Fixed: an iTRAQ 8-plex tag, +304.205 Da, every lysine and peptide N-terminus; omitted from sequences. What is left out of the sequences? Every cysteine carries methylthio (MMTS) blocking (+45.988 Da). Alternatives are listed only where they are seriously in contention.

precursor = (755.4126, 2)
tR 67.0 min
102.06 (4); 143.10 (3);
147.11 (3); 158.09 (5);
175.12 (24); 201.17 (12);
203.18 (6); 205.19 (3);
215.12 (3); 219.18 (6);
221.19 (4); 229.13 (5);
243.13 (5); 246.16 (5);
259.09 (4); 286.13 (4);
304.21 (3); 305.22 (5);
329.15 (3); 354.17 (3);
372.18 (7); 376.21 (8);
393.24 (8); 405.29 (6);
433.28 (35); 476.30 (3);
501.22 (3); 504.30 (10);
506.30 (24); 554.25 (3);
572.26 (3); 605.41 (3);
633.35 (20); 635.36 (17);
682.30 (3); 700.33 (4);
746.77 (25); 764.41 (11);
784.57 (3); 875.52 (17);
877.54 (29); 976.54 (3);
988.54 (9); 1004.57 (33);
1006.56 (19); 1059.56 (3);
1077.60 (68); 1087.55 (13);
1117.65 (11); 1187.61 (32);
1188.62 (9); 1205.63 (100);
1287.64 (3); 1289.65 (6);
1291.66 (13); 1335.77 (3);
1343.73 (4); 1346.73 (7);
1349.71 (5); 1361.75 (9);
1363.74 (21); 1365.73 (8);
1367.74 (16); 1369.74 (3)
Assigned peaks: y1 = 175.12; y2 = 246.16; y3 = 393.24; y4 = 506.30; y5 = 635.36; y6 = 764.41; y7 = 877.54; y8 = 1006.56; y9 = 1077.60; b1 = 433.28; b2 = 504.30; b3 = 633.35; b5 = 875.52; b6 = 1004.57; b7 = 1117.65; b9 = 1335.77; y1-NH3 = 158.09; y2-NH3 = 229.13; y3-NH3 = 376.21; y8-H2O = 988.54; y9-H2O = 1059.56; a1 = 405.29; a2 = 476.30; a3 = 605.41; a6 = 976.54
ID: QAELEEIFAR - 99%
Mods: only the fixed ones; Mass error: -2.3 ppm; Explained intensity: 50%; Bond coverage: 9 of 9; Residues whose order the peaks leave open: none

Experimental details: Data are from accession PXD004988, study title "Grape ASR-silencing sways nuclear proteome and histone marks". Derived from Vitis vinifera. Sample conditions: strain: 41B embryogenic cell line; material: nuclei of embryogenic suspension cells; medium: half-strength MS medium with glycerol, maltose and naphthoxyacetic acid; extract: NaCl fraction (nucleosolic proteins); itraq mix: wild type (4 channels) and VvMSA-RNAi (4 channels). Digestion: trypsin. Analysis was carried out on LTQ Orbitrap Velos. Fragment masses are of low resolution, good to about 0.5 m/z.